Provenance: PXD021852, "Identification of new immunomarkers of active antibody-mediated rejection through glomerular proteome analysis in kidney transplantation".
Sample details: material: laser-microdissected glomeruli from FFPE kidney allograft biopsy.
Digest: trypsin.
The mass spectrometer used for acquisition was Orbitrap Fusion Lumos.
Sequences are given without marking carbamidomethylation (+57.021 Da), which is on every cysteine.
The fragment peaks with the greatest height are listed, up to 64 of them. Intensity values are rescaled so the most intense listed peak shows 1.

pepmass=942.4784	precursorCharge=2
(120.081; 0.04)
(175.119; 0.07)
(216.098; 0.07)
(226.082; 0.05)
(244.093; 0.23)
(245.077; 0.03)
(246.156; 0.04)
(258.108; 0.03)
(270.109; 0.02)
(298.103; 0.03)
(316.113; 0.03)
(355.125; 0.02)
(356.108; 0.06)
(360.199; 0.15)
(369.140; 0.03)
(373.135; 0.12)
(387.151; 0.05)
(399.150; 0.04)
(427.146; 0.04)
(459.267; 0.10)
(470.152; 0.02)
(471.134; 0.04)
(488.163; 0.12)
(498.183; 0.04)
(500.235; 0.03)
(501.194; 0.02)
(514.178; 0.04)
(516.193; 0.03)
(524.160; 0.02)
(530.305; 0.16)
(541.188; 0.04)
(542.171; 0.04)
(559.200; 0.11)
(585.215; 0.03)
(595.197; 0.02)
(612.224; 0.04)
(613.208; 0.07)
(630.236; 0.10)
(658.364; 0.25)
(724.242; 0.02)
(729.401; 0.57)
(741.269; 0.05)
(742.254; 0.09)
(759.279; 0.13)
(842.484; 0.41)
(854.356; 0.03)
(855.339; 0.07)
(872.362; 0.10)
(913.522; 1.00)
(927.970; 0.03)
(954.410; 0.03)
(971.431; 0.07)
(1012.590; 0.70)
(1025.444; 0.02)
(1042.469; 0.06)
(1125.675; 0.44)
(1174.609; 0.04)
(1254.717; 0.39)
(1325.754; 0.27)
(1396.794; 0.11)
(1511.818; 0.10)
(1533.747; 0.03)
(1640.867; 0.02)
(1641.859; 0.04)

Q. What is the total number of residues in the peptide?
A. Its length is 18 residues.

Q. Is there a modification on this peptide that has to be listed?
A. No modification to report.

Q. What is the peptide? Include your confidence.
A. NEEDAAELVALAQAVNAR [99%]

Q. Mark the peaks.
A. [(175.119, "y1"), (246.156, "y2"), (360.199, "y3"), (459.267, "y4"), (530.305, "y5"), (658.364, "y6"), (729.401, "y7"), (842.484, "y8"), (913.522, "y9"), (1012.590, "y10"), (1125.675, "y11"), (1254.717, "y12"), (1325.754, "y13"), (1396.794, "y14"), (1511.818, "y15"), (1640.867, "y16"), (244.093, "b2"), (373.135, "b3"), (488.163, "b4"), (559.200, "b5"), (630.236, "b6"), (759.279, "b7"), (872.362, "b8"), (971.431, "b9"), (1042.469, "b10"), (226.082, "b2-18"), (355.125, "b3-18"), (356.108, "b3-17"), (470.152, "b4-18"), (471.134, "b4-17"), (541.188, "b5-18"), (542.171, "b5-17"), (612.224, "b6-18"), (613.208, "b6-17"), (741.269, "b7-18"), (742.254, "b7-17"), (854.356, "b8-18"), (855.339, "b8-17"), (954.410, "b9-17"), (1025.444, "b10-17"), (216.098, "a2"), (245.077, "ED internal"), (258.108, "DAA internal"), (298.103, "EDA-18 internal"), (316.113, "EDA internal"), (387.151, "EDAA internal"), (1641.859, "y16+i")]

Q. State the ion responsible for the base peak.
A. The signal at m/z 913.522 corresponds to y9, namely the last 9 residues (ALAQAVNAR), charge 1+.

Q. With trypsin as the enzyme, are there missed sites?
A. No, none.